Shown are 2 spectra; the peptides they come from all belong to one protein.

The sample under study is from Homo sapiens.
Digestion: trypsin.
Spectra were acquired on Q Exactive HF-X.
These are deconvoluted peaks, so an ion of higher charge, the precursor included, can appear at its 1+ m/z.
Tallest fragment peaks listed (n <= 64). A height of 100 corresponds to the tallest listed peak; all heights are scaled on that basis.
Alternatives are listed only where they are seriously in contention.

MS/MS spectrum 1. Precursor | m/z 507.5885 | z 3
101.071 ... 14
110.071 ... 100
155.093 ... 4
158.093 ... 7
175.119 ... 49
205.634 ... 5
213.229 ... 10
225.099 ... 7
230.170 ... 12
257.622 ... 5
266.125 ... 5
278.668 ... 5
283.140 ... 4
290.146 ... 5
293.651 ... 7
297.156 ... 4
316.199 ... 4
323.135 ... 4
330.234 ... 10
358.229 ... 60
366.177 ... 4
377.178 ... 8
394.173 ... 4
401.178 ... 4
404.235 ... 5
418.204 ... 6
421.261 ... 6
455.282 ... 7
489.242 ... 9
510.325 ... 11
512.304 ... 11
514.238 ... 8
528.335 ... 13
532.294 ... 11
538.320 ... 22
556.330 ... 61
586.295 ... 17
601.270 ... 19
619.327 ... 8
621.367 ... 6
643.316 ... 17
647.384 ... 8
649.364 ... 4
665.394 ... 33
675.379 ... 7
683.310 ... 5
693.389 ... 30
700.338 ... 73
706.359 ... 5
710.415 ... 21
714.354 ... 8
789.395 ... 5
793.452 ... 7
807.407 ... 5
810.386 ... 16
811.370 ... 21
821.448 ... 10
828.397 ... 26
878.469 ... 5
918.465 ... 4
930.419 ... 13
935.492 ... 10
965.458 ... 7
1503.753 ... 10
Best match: (+229.16)-SSQSSTLSHSN(+0.98)R (99%)
Fragment matches:
m/z 101.071: Q immonium
m/z 110.071: H immonium
m/z 158.093: y1-17
m/z 175.119: y1
m/z 230.170: cleaved tag
m/z 257.622: y4(2+)
m/z 290.146: y2
m/z 377.178: y3
m/z 404.235: b2
m/z 514.238: y4
m/z 532.294: b3
m/z 601.270: y5
m/z 619.327: b4
m/z 706.359: b5
m/z 714.354: y6
m/z 789.395: b6-18
m/z 807.407: b6

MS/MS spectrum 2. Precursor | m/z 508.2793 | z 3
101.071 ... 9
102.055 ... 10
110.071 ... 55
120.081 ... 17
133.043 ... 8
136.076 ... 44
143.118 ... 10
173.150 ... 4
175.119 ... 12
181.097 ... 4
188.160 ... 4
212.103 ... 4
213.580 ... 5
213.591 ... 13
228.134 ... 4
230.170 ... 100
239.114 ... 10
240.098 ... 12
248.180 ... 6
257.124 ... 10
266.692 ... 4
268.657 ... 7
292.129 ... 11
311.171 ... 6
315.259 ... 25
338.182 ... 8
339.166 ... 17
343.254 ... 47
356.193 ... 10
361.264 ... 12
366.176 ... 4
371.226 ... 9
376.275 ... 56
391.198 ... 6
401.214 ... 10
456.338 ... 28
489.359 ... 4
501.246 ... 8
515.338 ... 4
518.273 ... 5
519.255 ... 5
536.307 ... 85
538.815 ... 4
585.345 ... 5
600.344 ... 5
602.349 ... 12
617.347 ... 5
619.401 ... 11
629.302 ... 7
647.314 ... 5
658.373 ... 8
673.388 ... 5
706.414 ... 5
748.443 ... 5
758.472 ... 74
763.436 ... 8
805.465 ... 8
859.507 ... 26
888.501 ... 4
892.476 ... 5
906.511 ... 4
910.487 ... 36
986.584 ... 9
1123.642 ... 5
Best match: QQVYQLGGIC(+57.02)K(+229.16) (99%)
Fragment matches:
m/z 101.071: a1
m/z 133.043: C(cam) immonium
m/z 136.076: Y immonium
m/z 228.134: internal LGG
m/z 230.170: cleaved tag
m/z 239.114: b2-18
m/z 240.098: b2-17
m/z 257.124: b2
m/z 268.657: y2(2+)
m/z 338.182: b3-18
m/z 339.166: b3-17
m/z 356.193: b3
m/z 376.275: y1
m/z 391.198: internal QVY
m/z 501.246: b4-18
m/z 519.255: b4
m/z 536.307: y2
m/z 629.302: b5-18
m/z 647.314: b5
m/z 706.414: y4
m/z 763.436: y5

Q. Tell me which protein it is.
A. Plakophilin-1 (PKP1, Q13835).

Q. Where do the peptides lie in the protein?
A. SSQSSTLSHSNR (56-67), QQVYQLGGICK (281-291).

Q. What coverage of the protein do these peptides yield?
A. 23 of the 747 residues, or 3%.